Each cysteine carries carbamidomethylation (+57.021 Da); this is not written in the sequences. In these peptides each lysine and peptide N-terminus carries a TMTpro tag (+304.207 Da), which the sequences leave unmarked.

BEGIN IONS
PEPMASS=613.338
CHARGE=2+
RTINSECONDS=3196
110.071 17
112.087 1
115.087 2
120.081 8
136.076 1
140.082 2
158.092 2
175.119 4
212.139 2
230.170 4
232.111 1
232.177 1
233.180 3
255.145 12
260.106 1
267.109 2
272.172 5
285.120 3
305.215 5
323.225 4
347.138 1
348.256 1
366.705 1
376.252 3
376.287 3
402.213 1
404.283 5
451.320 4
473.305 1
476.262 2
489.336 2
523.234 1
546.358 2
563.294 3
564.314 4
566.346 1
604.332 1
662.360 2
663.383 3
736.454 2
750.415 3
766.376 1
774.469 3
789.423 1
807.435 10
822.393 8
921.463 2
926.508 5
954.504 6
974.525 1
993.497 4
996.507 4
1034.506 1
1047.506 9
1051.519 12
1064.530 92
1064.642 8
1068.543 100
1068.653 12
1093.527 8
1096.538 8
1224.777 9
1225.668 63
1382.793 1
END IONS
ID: VCVSGFPR (confident, 99%)
Share of listed intensity explained: 32% | Cleavages seen: 7 of 7 | From protein: Hyccin PI4KA lipid kinase complex subunit 2 (Hycc2, A0ABK0LQQ4) | Precursor neutral mass: 1224.661 Da | Order not fixed by the main ion series: none
Ion assignments:
175.12  y1
272.17  y2
476.26  y4
563.29  y5
662.36  y6
822.39  y7
404.28  b1
564.31  b2
663.38  b3
750.42  b4
807.44  b5
954.50  b6
158.09  y1-NH3
255.15  y2-NH3
402.21  y3-NH3
789.42  b5-H2O
376.29  a1
926.51  a6
604.33  precursor-H2O 2+
1225.67  precursor
112.09  imm. R-NH3
120.08  imm. F
305.22  tag ion

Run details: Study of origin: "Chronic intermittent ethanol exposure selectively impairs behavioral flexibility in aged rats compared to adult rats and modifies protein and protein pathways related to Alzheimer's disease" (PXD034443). In terms of species, the sample is from Rattus norvegicus. Sample conditions: material: hippocampus; time: aged (70 weeks old at start); tmt mix: ethanol gavage and water gavage rats; fraction: 9. The protease here was trypsin. Spectra from Q Exactive HF.